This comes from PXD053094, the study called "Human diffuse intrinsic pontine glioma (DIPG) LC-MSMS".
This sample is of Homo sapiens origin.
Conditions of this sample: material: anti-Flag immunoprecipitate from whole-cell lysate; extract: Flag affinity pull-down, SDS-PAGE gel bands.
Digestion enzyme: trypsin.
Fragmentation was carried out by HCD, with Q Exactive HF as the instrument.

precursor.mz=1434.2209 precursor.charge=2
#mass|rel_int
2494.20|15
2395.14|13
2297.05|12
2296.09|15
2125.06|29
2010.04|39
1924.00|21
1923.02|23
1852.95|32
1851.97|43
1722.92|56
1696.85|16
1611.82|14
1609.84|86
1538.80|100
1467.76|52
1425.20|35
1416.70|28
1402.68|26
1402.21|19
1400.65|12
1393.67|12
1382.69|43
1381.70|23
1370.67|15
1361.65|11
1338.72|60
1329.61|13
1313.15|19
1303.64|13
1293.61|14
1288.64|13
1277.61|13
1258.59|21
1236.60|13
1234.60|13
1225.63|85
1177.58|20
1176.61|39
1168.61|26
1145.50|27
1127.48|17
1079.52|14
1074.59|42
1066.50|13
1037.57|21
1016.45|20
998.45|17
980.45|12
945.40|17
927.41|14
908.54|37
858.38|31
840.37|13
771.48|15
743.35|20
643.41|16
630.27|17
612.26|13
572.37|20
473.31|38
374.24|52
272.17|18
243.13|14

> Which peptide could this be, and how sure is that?
LEASDGGLDSAELAAELGMEHQAVVGAVK (high)

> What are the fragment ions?
b2: 243.13
y4: 374.24
y5: 473.31
y6: 572.37
b7-H2O: 612.26
b7: 630.27
y7: 643.41
b8: 743.35
y8: 771.48
b9-H2O: 840.37
b9: 858.38
y9: 908.54
b10-H2O: 927.41
b10: 945.40
b11-H2O: 998.45
b11: 1016.45
y10: 1037.57
b12-H2O: 1127.48
b12: 1145.50
y11: 1168.61
y24++: 1176.61
y12: 1225.63
b13: 1258.59
y26++: 1277.61
y27++: 1313.15
b14: 1329.61
y13: 1338.72
b15: 1400.65
precursor-H2O++: 1425.20
y14: 1467.76
y15: 1538.80
y16: 1609.84
y17: 1722.92
y18: 1851.97
y19: 1923.02
y20: 2010.04
y21: 2125.06
b23: 2296.09
b24: 2395.14
b25: 2494.20

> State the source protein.
Phenylalanine--tRNA ligase alpha subunit (FARSA, Q9Y285), residues 14 to 42.

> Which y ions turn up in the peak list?
y4, y5, y6, y7, y8, y9, y10, y11, y12, y13, y14, y15, y16, y17, y18, y19, y20, y21, y24, y26 and y27.

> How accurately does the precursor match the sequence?
Calculation gives m/z 1434.2082, hence an error of +8.9 ppm.

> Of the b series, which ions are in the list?
b2, b7, b8, b9, b10, b11, b12, b13, b14, b15, b23, b24 and b25.